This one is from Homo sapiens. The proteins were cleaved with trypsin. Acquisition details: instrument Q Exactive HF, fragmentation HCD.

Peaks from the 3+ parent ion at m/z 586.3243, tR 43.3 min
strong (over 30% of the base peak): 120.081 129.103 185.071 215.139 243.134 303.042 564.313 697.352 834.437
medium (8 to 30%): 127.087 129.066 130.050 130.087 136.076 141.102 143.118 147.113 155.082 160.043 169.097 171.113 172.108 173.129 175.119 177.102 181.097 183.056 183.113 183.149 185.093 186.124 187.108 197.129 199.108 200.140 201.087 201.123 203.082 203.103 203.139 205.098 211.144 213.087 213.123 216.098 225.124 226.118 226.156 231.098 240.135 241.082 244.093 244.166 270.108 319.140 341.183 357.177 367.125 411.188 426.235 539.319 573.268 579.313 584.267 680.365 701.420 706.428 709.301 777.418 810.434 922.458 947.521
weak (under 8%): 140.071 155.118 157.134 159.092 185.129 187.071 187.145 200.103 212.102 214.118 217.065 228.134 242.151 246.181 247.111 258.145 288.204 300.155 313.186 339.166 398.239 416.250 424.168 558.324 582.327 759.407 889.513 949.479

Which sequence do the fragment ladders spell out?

The precursor appears at m/z 586.3243 with charge 3+; its neutral mass is 1755.951 Da.

y series, C-terminal end first, starting from the mass of water plus a proton (19.018):
y1 147.113: +128.095 = K
y2 244.166: +97.053 = P
y4 416.250: +172.084 = possibly A + T (order not shown)
y5 579.313: +163.063 = Y
y6 680.365: +101.052 = T
y7 777.418: +97.053 = P
y8 834.437: +57.019 = G
y9 947.521: +113.084 = L/I
Remainder from the last y ion to MH+: 809.44 = a gap that this step does not resolve

b series read N-terminus first; origin at a proton (1.007):
b2 213.087: +212.080 = possibly D + P (order not shown)
b3 341.183: +128.096 = K
b5 584.267: +243.084 = possibly D + Q, or E + N, or G + W (order not shown)
b6 697.352: +113.085 = L/I
b7 810.434: +113.082 = L/I

From these steps alone: [212.080 Da]K[243.084 Da]LLLGPTY[172.084 Da]PK. Read L as L or I.

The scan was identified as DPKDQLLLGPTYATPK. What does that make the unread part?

212.080: DP, 212.080 by calculation
243.084: DQ, 243.086 by calculation
172.084: AT, 172.085 by calculation
Whole peptide: calculated 1755.941 Da, measured 1755.951.

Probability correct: 99%
Annotation: 129.103 is y1-H2O | 834.437 is y8 | 697.352 is b6 | 147.113 is y1 | 136.076 is Imm-Y | 777.418 is y7 | 244.166 is y2 | 584.267 is b5 | 810.434 is b7 | 947.521 is y9 | 357.177 is internal DQL | 130.087 is y1-NH3 | 341.183 is b3 | 213.087 is b2 | 185.093 is a2 | 226.156 is y2-H2O | 579.313 is y5 | 680.365 is y6 | 582.327 is internal PKDQL | 398.239 is y4-H2O | 759.407 is y7-H2O | 313.186 is a3 | 416.250 is y4